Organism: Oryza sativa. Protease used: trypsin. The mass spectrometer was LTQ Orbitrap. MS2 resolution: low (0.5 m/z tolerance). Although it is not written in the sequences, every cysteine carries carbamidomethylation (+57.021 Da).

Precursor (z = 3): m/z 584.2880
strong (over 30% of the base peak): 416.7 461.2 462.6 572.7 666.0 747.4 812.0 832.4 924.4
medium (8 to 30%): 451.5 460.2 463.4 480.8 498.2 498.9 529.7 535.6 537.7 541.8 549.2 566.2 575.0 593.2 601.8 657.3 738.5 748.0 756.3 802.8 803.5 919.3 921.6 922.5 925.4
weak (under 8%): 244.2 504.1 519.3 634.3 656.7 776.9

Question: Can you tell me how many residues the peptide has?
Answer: Its length is 15 residues.

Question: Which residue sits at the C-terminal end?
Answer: Lysine (K)

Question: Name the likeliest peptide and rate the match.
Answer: GAEYQQNKPTDIVCK [99%]

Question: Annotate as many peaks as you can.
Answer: 416.7 (y7++), 460.2 (b8++), 480.8 (y8++), 498.9 (y12+++), 519.3 (y4), 537.7 (y9++), 541.8 (y13+++), 549.2 (b5), 601.8 (y10++), 634.3 (y5), 656.7 (y11-H2O++), 666.0 (y11++), 738.5 (y12-H2O++), 747.4 (y12++), 802.8 (b14++ or y13-H2O++), 812.0 (y13++), 832.4 (y7), 919.3 (b8)

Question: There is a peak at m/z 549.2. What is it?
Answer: Ion: b5. m/z: 549.2. Corresponds to the first 5 residues (GAEYQ), charge 1+.

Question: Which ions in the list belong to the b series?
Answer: b5 and b8.